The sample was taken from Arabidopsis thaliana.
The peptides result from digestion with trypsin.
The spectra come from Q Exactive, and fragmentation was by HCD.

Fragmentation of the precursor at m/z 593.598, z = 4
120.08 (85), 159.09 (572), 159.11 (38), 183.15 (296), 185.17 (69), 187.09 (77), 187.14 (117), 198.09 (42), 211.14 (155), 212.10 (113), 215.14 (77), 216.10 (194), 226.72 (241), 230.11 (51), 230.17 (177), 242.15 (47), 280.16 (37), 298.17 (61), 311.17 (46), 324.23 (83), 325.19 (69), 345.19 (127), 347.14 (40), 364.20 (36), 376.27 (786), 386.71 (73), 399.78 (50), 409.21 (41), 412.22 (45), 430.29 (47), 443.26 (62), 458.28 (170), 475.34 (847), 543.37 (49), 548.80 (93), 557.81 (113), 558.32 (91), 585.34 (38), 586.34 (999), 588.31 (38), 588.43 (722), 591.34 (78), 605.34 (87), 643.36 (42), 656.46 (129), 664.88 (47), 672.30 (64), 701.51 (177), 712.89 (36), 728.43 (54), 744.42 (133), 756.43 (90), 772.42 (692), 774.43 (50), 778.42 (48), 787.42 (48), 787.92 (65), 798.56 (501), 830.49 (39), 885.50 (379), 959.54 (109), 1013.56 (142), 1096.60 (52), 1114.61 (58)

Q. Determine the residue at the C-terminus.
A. It is lysine (K).

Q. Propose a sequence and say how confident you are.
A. [TMT6plex]-DIQWLQTITNMPILVK[TMT6plex]
Match probability: 99%
Close rivals: -

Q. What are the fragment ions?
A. 159.09 (imm. W), 183.15 (internal-PI-CO), 187.14 (internal-TI-CO), 198.09 (internal-TN-H2O), 211.14 (internal-PI), 212.10 (internal-QT-H2O), 215.14 (internal-TI), 216.10 (internal-TN), 230.11 (internal-QT), 230.17 (cleaved tag), 242.15 (internal-IQ), 324.23 (internal-PIL), 345.19 (b1), 347.14 (internal-TNM), 376.27 (y1), 399.78 (y5++), 430.29 (a2), 458.28 (b2), 475.34 (y2), 586.34 (b3), 588.43 (y3), 701.51 (y4), 744.42 (a4), 772.42 (b4), 798.56 (y5), 885.50 (b5), 1013.56 (b6), 1096.60 (b7-H2O), 1114.61 (b7)